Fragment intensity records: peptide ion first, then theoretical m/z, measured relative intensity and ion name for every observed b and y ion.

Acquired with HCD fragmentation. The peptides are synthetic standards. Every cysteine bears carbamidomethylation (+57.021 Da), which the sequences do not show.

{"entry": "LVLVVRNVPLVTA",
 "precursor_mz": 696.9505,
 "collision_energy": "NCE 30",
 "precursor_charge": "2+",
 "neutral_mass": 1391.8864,
 "masses": [191.103, 213.160, 290.171, 326.244, 397.766, 425.312, 447.300, 495.827, 500.308, 524.381, 552.369, 601.903, 652.427, 680.482, 794.525, 869.520, 893.593, 968.589, 990.646, 1067.657, 1103.730, 1180.741, 1202.798],
 "heights": [93, 45, 14, 22, 5, 8, 36, 40, 35, 1, 17, 3, 6, 4, 14, 6, 100, 15, 12, 10, 80, 18, 66],
 "ion": ["y2", "b2", "y3", "b3", "b7²⁺", "b4", "b8²⁺", "b9²⁺", "y5", "b5", "b10²⁺", "b11²⁺", "b12²⁺", "b6", "b7", "y8", "b8", "y9", "b9", "y10", "b10", "y11", "b11"]}

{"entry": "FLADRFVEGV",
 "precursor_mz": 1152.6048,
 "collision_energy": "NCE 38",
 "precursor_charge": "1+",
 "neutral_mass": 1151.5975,
 "masses": [118.086, 261.160, 332.197, 447.224, 603.325, 706.388, 750.393, 849.462, 978.504, 1035.526],
 "heights": [7, 91, 23, 27, 71, 100, 9, 8, 45, 13],
 "ion": ["y1", "b2", "b3", "b4", "b5", "y6", "b6", "b7", "b8", "b9"]}

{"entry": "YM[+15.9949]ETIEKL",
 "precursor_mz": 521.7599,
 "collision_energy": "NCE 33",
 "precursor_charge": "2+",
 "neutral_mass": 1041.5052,
 "masses": [132.102, 260.197, 311.106, 389.239, 440.149, 541.196, 603.371, 732.414, 879.449],
 "heights": [48, 100, 55, 39, 22, 23, 34, 90, 41],
 "ion": ["y1", "y2", "b2", "y3", "b3", "b4", "y5", "y6", "y7"]}